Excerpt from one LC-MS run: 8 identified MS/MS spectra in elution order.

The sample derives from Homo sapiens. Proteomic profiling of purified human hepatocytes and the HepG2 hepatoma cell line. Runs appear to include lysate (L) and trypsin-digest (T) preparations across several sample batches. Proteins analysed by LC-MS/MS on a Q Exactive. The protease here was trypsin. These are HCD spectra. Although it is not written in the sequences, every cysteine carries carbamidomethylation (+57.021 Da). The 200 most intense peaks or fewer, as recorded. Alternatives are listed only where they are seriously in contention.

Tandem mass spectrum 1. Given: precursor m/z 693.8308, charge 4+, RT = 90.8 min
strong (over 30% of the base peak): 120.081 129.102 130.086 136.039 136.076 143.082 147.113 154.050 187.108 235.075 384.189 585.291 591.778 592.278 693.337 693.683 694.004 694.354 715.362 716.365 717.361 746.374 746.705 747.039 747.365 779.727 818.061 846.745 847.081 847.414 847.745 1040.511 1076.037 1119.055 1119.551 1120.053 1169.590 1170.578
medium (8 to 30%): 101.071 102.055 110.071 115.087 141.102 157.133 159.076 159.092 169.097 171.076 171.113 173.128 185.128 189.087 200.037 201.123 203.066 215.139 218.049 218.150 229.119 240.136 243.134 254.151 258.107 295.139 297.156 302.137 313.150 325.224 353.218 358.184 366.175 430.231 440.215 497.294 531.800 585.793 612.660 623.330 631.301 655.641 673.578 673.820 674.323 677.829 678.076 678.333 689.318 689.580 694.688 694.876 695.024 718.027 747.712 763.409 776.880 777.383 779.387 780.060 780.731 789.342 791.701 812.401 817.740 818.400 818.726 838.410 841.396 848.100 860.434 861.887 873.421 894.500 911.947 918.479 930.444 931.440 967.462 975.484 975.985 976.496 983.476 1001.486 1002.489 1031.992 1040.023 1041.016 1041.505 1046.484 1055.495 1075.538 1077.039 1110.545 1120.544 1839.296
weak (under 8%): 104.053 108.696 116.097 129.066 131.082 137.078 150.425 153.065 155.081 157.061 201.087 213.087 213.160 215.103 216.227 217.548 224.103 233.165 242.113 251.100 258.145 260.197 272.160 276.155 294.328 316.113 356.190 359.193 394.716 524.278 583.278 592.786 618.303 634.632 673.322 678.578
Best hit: SM(+15.99)SDVSAEDVQNLRQLRYEEMQK
Certainty: fairly high
Other possibilities: n/a
Annotation:
y1: 147.11
y7: 983.48
y15++: 975.48
y16++: 1040.02
y17++: 1075.54
y18++: 1119.06
y18+++: 746.37
y19+++: 779.39
y20+++: 817.74
y21+++: 846.75
b2: 235.08
y1-H2O: 129.10
y1-NH3: 130.09
y2-NH3: 258.15
y18-NH3++: 1110.55
b2-CH4SO: 171.08
b3-CH4SO: 258.11
b18-NH3++: 1046.48
p-CH4SO++++: 677.83
p-H2O++++: 689.32
p-NH3++++: 689.58
int(SDV): 302.14
int(AED): 316.11
Q immonium: 101.07
E immonium: 102.06
M immonium: 104.05
Y immonium: 136.08
Y immonium iso1: 137.08
p-CH4SO++++ iso1: 678.08
p-CH4SO++++ iso2: 678.33
p-CH4SO++++ iso3: 678.58
y18+++ iso1: 746.71
y18+++ iso2: 747.04
y19+++ iso1: 779.73
y19+++ iso2: 780.06
y21+++ iso1: 847.08
y21+++ iso2: 847.41
y21+++ iso3: 847.75
y15++ iso1: 975.99
y18++ iso1: 1119.55
y18++ iso2: 1120.05

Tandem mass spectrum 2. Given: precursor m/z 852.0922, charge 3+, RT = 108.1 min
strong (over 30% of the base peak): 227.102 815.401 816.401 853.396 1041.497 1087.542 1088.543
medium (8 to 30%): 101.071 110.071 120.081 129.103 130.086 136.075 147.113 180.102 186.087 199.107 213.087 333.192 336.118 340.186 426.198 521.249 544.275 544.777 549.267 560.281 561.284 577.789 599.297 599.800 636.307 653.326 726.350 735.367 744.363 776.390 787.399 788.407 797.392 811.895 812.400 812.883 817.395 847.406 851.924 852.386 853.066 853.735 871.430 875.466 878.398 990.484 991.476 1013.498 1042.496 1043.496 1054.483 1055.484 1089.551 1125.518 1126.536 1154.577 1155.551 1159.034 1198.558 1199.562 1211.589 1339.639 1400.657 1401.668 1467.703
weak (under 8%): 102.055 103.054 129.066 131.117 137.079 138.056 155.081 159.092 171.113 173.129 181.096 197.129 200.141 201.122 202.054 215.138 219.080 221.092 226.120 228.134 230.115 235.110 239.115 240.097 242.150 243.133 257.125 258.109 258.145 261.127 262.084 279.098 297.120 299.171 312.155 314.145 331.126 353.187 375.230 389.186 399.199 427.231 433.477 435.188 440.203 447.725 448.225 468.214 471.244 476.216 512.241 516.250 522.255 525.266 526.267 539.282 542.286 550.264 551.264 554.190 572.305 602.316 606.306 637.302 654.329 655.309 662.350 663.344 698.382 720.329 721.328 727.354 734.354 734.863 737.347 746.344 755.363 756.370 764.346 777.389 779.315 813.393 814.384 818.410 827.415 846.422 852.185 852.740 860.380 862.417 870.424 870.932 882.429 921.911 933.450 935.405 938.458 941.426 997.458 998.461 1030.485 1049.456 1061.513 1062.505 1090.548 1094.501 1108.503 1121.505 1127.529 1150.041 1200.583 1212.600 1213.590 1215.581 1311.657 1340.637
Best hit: RQSSTPSAPELGQQPDVNISEWK
Certainty: high
Other possibilities: n/a
Annotation:
y1: 147.11
y2: 333.19
y4: 549.27
y5: 662.35
y6: 776.39
y7: 875.47
y8: 990.48
y9: 1087.54
y9++: 544.28
y10: 1215.58
y12: 1400.66
y15++: 870.42
b4++: 230.12
b5: 560.28
b7: 744.36
b8: 815.40
b10: 1041.50
b10++: 521.25
b11: 1154.58
b11++: 577.79
b12: 1211.59
b12++: 606.31
b13: 1339.64
b14: 1467.70
b14++: 734.35
y1-H2O: 129.10
y1-NH3: 130.09
y10-NH3: 1198.56
y10-H2O++: 599.30
y21-H2O++: 1126.54
b7-H2O: 726.35
b8-H2O: 797.39
b8-H2O++: 399.20
b9-H2O++: 447.73
b10-H2O++: 512.24
b18-NH3++: 938.46
a8: 787.40
a10: 1013.50
a13: 1311.66
p-NH3+++: 846.42
int(LG): 171.11
int(IS-CO): 173.13
int(TP-H2O): 181.10
int(GQ): 186.09
int(TP): 199.11
int(IS): 201.12
int(PD): 213.09
int(EL-CO): 215.14
int(QP): 226.12
int(PE): 227.10
int(NI): 228.13
int(EL): 243.13
int(QQ): 257.13
int(LGQ): 299.17
int(PDV): 312.16
int(GQQ): 314.15
int(PEL): 340.19
int(PDVN): 426.20
int(LGQQ): 427.23
int(PELGQ): 525.27
int(PDVNI): 539.28
int(PELGQQ): 653.33
Q immonium: 101.07
E immonium: 102.06
W immonium: 159.09
int(PELGQ) iso1: 526.27
y9++ iso1: 544.78
b5 iso1: 561.28
y10-H2O++ iso1: 599.80
int(PELGQQ) iso1: 654.33
b7-H2O iso1: 727.35
b14++ iso1: 734.86
y6 iso1: 777.39
a8 iso1: 788.41
b8 iso1: 816.40
y15++ iso1: 870.93
b10 iso1: 1042.50
b10 iso2: 1043.50
y9 iso1: 1088.54
y9 iso2: 1089.55
y9 iso3: 1090.55
y10-NH3 iso1: 1199.56
b12 iso1: 1212.60
b13 iso1: 1340.64
y12 iso1: 1401.67

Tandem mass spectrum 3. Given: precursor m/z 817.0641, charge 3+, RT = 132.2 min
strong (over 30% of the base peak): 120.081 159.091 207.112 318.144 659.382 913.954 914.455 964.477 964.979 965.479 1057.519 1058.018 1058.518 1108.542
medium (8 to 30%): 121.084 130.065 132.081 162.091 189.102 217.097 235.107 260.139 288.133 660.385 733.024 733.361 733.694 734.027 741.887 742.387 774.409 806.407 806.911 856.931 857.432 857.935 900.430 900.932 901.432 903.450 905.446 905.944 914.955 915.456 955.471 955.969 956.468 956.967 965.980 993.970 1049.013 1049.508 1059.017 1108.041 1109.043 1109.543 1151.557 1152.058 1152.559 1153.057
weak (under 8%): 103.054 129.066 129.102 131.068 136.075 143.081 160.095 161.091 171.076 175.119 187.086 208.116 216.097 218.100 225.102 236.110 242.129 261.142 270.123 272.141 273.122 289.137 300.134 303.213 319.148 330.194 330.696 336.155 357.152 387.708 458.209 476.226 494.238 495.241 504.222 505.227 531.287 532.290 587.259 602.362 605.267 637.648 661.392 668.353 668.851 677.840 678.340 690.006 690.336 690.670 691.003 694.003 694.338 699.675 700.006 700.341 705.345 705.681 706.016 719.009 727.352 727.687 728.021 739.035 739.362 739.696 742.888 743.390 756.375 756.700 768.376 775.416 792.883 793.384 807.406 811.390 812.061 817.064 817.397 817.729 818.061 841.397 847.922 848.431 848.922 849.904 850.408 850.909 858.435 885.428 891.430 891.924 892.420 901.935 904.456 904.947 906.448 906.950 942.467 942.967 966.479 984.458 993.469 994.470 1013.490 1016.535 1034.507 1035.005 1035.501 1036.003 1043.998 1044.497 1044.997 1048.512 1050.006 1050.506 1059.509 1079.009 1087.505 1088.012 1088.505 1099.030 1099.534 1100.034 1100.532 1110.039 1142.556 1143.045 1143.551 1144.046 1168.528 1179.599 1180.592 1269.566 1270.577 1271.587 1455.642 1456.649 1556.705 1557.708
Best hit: FSTWTNTEFRYLEDGGLERK
Certainty: high
Other possibilities: n/a
Annotation:
y2: 303.21
y5: 602.36
y6: 659.38
y6++: 330.19
y7: 774.41
y7++: 387.71
y8: 903.45
y9: 1016.54
y10: 1179.60
y11++: 668.35
y12++: 741.89
y13++: 806.41
y14++: 856.93
y15++: 913.95
y16++: 964.48
y17++: 1057.52
y17+++: 705.35
y18++: 1108.04
y18+++: 739.04
y19++: 1151.56
b2: 235.11
b3: 336.16
y1-H2O: 129.10
y14-H2O++: 847.92
y15-NH3++: 905.45
y16-H2O++: 955.47
y16-NH3++: 955.97
y17-H2O++: 1048.51
y17-NH3++: 1049.01
y18-H2O++: 1099.03
y18-NH3++: 1099.53
y19-H2O++: 1142.56
b2-H2O: 217.10
b3-H2O: 318.14
b4-H2O: 504.22
b5-H2O: 605.27
a2: 207.11
p-NH3+++: 811.39
p+++: 817.06
int(TN): 216.10
int(TW-CO): 260.14
int(TW-H2O): 270.12
int(TW): 288.13
F immonium: 120.08
Y immonium: 136.08
W immonium: 159.09
F immonium iso1: 121.08
W immonium iso1: 160.10
a2 iso1: 208.12
b2-H2O iso1: 218.10
b2 iso1: 236.11
int(TW-CO) iso1: 261.14
int(TW) iso1: 289.14
b3-H2O iso1: 319.15
y6++ iso1: 330.70
b4-H2O iso1: 505.23
y6 iso1: 660.39
y6 iso2: 661.39
y11++ iso1: 668.85
y17+++ iso1: 705.68
y17+++ iso2: 706.02
y12++ iso1: 742.39
y12++ iso2: 742.89
y12++ iso3: 743.39
y7 iso1: 775.42
y13++ iso1: 806.91
y13++ iso2: 807.41
p+++ iso1: 817.40
p+++ iso2: 817.73
p+++ iso3: 818.06
y14-H2O++ iso1: 848.43
y14++ iso1: 857.43
y14++ iso2: 857.94
y14++ iso3: 858.44
y8 iso1: 904.46
y15-NH3++ iso1: 905.94
y15-NH3++ iso2: 906.45
y15-NH3++ iso3: 906.95
y15++ iso1: 914.46
y15++ iso2: 914.96
y15++ iso3: 915.46
y16-NH3++ iso1: 956.47
y16-NH3++ iso2: 956.97
y16++ iso1: 964.98
y16++ iso2: 965.48
y16++ iso3: 965.98
y17-NH3++ iso1: 1049.51
y17-NH3++ iso2: 1050.01
y17-NH3++ iso3: 1050.51
y17++ iso1: 1058.02
y17++ iso2: 1058.52
y17++ iso3: 1059.02
y18-NH3++ iso1: 1100.03
y18-NH3++ iso2: 1100.53
y18++ iso1: 1108.54
y18++ iso2: 1109.04
y18++ iso3: 1109.54
y19++ iso1: 1152.06
y19++ iso2: 1152.56
y19++ iso3: 1153.06
y10 iso1: 1180.59

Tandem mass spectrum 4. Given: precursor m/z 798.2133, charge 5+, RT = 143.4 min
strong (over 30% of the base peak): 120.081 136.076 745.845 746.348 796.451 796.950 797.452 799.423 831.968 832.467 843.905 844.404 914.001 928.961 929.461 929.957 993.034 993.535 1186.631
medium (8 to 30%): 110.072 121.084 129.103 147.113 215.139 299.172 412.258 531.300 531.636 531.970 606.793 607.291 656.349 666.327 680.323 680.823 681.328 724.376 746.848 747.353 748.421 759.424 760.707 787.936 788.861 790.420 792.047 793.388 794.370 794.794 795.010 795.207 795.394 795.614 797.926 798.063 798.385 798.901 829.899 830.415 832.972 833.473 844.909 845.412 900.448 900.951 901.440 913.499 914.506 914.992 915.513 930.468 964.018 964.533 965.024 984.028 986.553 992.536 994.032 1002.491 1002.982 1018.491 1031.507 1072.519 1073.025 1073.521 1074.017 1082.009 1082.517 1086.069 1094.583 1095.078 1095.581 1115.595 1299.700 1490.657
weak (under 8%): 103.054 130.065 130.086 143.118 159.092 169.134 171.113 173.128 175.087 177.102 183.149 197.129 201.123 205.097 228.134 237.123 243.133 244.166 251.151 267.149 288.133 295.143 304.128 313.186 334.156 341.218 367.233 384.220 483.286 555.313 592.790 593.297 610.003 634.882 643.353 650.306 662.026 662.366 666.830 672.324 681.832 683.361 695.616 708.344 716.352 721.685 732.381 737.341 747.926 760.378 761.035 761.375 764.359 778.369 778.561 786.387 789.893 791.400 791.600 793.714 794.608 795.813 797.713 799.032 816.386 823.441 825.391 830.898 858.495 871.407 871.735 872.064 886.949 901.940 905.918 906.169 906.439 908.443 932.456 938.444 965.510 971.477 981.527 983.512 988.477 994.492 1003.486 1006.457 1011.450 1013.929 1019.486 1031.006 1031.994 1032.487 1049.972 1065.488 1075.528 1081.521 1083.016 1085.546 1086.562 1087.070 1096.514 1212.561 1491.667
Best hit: YQRVELNDGHFMPVLGFGTYAPPEVPRNRAVEVTK
Certainty: high
Other possibilities: n/a
Annotation:
y1: 147.11
y11++: 634.88
y13++: 747.93
y14++: 796.45
y14+++: 531.30
y15++: 831.97
y16++: 913.50
y17++: 964.02
y18++: 992.54
y18+++: 662.03
y20++: 1094.58
b8: 1018.49
b9: 1075.53
b10: 1212.56
b10++: 606.79
b11++: 680.32
b12++: 745.85
b13++: 794.37
b14++: 843.91
b15++: 900.45
b16++: 928.96
b17++: 1002.49
b18++: 1031.01
b19++: 1081.52
y1-H2O: 129.10
y1-NH3: 130.09
y14-NH3++: 787.94
y15-NH3++: 823.44
y18-H2O++: 983.51
y18-NH3++: 984.03
y20-NH3++: 1086.07
b12-NH3++: 737.34
b19-H2O++: 1072.52
b19-NH3++: 1073.03
p-H2O^5: 794.61
p-NH3^5: 794.79
int(LG-CO): 143.12
int(PV-CO): 169.13
int(LG): 171.11
int(VT-CO): 173.13
int(GF-CO): 177.10
int(PV): 197.13
int(VT): 201.12
int(GF): 205.10
int(EL-CO): 215.14
int(LN): 228.13
int(EL): 243.13
int(PVLG): 367.23
H immonium: 110.07
F immonium: 120.08
Y immonium: 136.08
F immonium iso1: 121.08
y14+++ iso1: 531.64
y14+++ iso2: 531.97
b10++ iso1: 607.29
y18+++ iso1: 662.37
b11++ iso1: 680.82
b11++ iso2: 681.33
b11++ iso3: 681.83
b12++ iso1: 746.35
b12++ iso2: 746.85
b12++ iso3: 747.35
y13++ iso1: 748.42
y14++ iso1: 796.95
y14++ iso2: 797.45
y15++ iso1: 832.47
y15++ iso2: 832.97
y15++ iso3: 833.47
b14++ iso1: 844.40
b14++ iso2: 844.91
b14++ iso3: 845.41
b15++ iso1: 900.95
y16++ iso1: 914.00
y16++ iso2: 914.51
b16++ iso1: 929.46
b16++ iso2: 929.96
y18++ iso1: 993.03
y18++ iso2: 993.54
y18++ iso3: 994.03
b8 iso1: 1019.49
b19-NH3++ iso1: 1073.52
b19-NH3++ iso2: 1074.02
y20-NH3++ iso1: 1086.56
y20-NH3++ iso2: 1087.07
y20++ iso1: 1095.08
y20++ iso2: 1095.58

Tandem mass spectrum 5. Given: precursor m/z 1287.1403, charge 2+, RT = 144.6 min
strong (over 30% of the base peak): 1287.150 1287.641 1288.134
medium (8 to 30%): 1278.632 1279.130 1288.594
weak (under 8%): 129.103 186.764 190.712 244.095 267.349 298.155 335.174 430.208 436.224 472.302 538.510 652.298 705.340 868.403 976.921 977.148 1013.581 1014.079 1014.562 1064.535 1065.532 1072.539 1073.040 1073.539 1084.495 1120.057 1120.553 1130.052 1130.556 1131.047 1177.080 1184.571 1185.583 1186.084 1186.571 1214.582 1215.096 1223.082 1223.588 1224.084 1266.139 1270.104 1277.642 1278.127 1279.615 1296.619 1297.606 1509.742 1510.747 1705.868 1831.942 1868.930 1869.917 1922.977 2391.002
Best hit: KWDQFYSEVLGRPTTLSETMGK
Certainty: high
Other possibilities: n/a
Annotation:
y3: 335.17
y4: 436.22
y6: 652.30
y10: 1064.54
y12: 1277.64
y16: 1705.87
y17: 1868.93
y19++: 1072.54
y20++: 1130.05
y21++: 1223.08
b3: 430.21
b5: 705.34
b6: 868.40
b8: 1084.50
b10: 1296.62
b12: 1509.74
b19++: 1120.06
b20++: 1185.58
y1-H2O: 129.10
y21-NH3++: 1214.58
b2-NH3: 298.16
b10-NH3: 1279.62
b20-NH3++: 1177.08
p-H2O++: 1278.13
p-NH3++: 1278.63
int(DQ): 244.10
y10 iso1: 1065.53
y19++ iso1: 1073.04
y19++ iso2: 1073.54
b19++ iso1: 1120.55
b20++ iso1: 1186.08
y21++ iso1: 1223.59
y21++ iso2: 1224.08
p-NH3++ iso1: 1279.13
b12 iso1: 1510.75

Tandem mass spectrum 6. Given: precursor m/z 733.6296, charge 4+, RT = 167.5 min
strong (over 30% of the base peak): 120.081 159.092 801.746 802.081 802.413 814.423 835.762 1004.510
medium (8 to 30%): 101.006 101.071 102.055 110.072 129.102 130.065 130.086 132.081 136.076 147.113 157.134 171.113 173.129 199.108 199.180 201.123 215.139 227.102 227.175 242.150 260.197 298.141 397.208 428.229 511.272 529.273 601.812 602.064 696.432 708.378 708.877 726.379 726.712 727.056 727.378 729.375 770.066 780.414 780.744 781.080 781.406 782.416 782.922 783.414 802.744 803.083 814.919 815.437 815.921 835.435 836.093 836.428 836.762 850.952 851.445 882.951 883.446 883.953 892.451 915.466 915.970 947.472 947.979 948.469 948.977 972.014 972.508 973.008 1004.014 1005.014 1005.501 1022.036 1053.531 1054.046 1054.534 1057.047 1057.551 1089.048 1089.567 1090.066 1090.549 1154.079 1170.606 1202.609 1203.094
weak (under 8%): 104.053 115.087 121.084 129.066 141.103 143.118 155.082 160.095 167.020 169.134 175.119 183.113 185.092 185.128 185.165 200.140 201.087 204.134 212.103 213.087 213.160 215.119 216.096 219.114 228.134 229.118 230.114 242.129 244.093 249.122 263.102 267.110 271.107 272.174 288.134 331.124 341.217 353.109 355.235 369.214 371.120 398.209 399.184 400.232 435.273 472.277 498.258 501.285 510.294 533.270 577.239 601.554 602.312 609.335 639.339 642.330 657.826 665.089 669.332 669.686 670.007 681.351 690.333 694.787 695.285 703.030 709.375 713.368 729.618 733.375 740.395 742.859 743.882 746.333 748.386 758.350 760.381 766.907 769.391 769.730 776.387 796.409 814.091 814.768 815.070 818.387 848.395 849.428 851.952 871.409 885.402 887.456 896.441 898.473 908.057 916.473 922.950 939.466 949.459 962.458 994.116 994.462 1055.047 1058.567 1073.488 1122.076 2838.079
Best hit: AGLWTPEAVIEHPDAVRQLHM(+15.99)EFLR
Certainty: high
Other possibilities: n/a
Annotation:
y1: 175.12
y3: 435.27
y11++: 708.38
y13++: 814.42
y14++: 882.95
y15++: 947.47
y16++: 1004.01
y16+++: 669.69
y18+++: 726.38
y19+++: 769.39
y20+++: 801.75
y21+++: 835.44
b2: 129.07
b3: 242.15
b4: 428.23
b5: 529.27
y14-CH4SO++: 850.95
y16-CH4SO++: 972.01
b5-H2O: 511.27
a2: 101.07
a4: 400.23
a5: 501.29
p-NH3++++: 729.38
int(PEA): 298.14
int(PEAV): 397.21
int(TPEA): 399.18
int(PEAVI): 510.29
E immonium: 102.06
M immonium: 104.05
H immonium: 110.07
F immonium: 120.08
W immonium: 159.09
F immonium iso1: 121.08
W immonium iso1: 160.10
int(PEAV) iso1: 398.21
y11++ iso1: 708.88
y11++ iso2: 709.38
y18+++ iso1: 726.71
y19+++ iso1: 769.73
y19+++ iso2: 770.07
y20+++ iso1: 802.08
y20+++ iso2: 802.41
y20+++ iso3: 802.74
y13++ iso1: 814.92
y21+++ iso1: 835.76
y21+++ iso2: 836.09
y21+++ iso3: 836.43
y14++ iso1: 883.45
y14++ iso2: 883.95
y15++ iso1: 947.98
y16-CH4SO++ iso1: 972.51
y16-CH4SO++ iso2: 973.01
y16++ iso1: 1004.51
y16++ iso2: 1005.01

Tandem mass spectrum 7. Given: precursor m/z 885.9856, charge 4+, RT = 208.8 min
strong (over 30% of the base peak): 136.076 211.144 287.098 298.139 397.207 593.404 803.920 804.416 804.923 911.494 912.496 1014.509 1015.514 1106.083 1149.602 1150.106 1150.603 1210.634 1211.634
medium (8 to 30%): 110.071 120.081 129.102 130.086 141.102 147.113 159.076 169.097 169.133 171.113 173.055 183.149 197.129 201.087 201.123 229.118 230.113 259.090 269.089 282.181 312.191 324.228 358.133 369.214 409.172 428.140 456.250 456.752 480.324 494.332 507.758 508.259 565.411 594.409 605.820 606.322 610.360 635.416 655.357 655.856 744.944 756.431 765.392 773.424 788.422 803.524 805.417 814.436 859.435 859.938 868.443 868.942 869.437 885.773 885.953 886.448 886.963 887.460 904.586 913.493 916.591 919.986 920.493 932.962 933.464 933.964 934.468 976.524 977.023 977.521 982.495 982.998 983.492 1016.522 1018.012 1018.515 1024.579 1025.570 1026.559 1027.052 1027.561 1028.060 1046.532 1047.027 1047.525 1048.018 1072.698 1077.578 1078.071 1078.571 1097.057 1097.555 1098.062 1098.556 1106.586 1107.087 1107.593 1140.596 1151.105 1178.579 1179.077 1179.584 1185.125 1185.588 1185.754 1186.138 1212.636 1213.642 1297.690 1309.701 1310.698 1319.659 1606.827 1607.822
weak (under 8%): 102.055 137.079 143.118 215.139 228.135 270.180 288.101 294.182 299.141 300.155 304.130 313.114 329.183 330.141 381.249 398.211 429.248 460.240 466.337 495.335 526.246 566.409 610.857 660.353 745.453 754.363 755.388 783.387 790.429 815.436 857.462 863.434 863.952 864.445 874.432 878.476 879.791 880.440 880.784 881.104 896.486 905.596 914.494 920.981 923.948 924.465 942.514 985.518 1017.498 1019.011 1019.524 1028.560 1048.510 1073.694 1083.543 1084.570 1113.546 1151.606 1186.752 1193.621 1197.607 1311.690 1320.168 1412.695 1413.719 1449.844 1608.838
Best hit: LGVPLLPLTPAIYTGAVEEPAEVPVPEQGWRNK
Certainty: high
Other possibilities: n/a
Annotation:
y1: 147.11
y5: 660.35
y6: 788.42
y8: 1014.51
y8++: 507.76
y10: 1210.63
y10++: 605.82
y11: 1309.70
y11++: 655.36
y13++: 755.39
y14: 1606.83
y14++: 803.92
y15++: 868.44
y16++: 932.96
y17++: 982.50
y18++: 1018.01
y19++: 1046.53
y20++: 1097.06
y21++: 1178.58
y24+++: 879.79
b2: 171.11
b3: 270.18
b5: 480.32
b6: 593.40
b9: 904.59
b12: 1185.75
y1-H2O: 129.10
y1-NH3: 130.09
y10-NH3: 1193.62
y15-H2O++: 859.44
y16-H2O++: 923.95
y16-NH3++: 924.47
a2: 143.12
a6: 565.41
int(GAV): 228.14
int(TGA): 230.11
int(PAI): 282.18
int(PVP): 294.18
int(EPA): 298.14
int(AVE): 300.16
int(PLT): 312.19
int(PLL): 324.23
int(TGAV): 329.18
int(PAEV): 397.21
int(PLLPLT): 635.42
int(PEQGWR): 754.36
E immonium: 102.06
Y immonium: 136.08
Y immonium iso1: 137.08
int(EPA) iso1: 299.14
int(PAEV) iso1: 398.21
y8++ iso1: 508.26
a6 iso1: 566.41
b6 iso1: 594.41
y10++ iso1: 606.32
y11++ iso1: 655.86
y14++ iso1: 804.42
y14++ iso2: 804.92
y15-H2O++ iso1: 859.94
y15++ iso1: 868.94
y15++ iso2: 869.44
b9 iso1: 905.60
y16++ iso1: 933.46
y16++ iso2: 933.96
y16++ iso3: 934.47
y17++ iso1: 983.00
y17++ iso2: 983.49
y8 iso1: 1015.51
y8 iso2: 1016.52
y18++ iso1: 1018.52
y18++ iso2: 1019.01
y19++ iso1: 1047.03
y19++ iso2: 1047.53
y19++ iso3: 1048.02
y20++ iso1: 1097.56
y20++ iso2: 1098.06
y20++ iso3: 1098.56
y21++ iso1: 1179.08
y21++ iso2: 1179.58
b12 iso1: 1186.75
y10 iso1: 1211.63
y10 iso2: 1212.64
y10 iso3: 1213.64
y11 iso1: 1310.70
y11 iso2: 1311.69
y14 iso1: 1607.82
y14 iso2: 1608.84

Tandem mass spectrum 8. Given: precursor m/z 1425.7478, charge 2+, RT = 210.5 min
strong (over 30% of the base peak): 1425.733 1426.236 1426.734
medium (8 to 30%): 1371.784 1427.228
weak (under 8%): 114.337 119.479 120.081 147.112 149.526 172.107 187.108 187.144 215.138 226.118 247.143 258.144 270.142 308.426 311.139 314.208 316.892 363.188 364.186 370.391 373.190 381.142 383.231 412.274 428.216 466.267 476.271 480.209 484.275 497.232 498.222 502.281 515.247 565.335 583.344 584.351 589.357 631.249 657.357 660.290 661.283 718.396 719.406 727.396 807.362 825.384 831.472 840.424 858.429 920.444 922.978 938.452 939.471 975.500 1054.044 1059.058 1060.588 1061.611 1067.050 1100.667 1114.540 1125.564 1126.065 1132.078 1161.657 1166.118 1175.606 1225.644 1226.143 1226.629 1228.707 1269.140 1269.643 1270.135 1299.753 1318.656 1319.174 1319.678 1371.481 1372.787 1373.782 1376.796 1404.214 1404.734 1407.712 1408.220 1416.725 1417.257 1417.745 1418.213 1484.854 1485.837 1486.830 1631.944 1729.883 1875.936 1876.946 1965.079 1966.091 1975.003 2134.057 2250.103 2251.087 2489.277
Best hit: TLVSTVGSMVFNEGEAQRLIEILSEK
Certainty: high
Other possibilities: n/a
Annotation:
y1: 147.11
y3: 363.19
y4: 476.27
y5: 589.36
y6: 718.40
y7: 831.47
y9: 1100.67
y10: 1228.71
y11: 1299.75
y13: 1485.84
y20: 2250.10
y20++: 1125.56
y22++: 1225.64
y23++: 1269.14
y24++: 1318.66
b2: 215.14
b3: 314.21
b5: 502.28
b10: 975.50
b20++: 1067.05
y2-H2O: 258.14
y21-H2O++: 1166.12
b4-H2O: 383.23
b5-H2O: 484.28
b6-H2O: 583.34
b8-H2O: 727.40
b9-H2O: 858.43
a2: 187.14
p-H2O++: 1416.73
p-NH3++: 1417.26
int(VS): 187.11
int(VF): 247.14
F immonium: 120.08
b6-H2O iso1: 584.35
y6 iso1: 719.41
y20++ iso1: 1126.07
y22++ iso1: 1226.14
y23++ iso1: 1269.64
y23++ iso2: 1270.14
y13 iso1: 1486.83
y20 iso1: 2251.09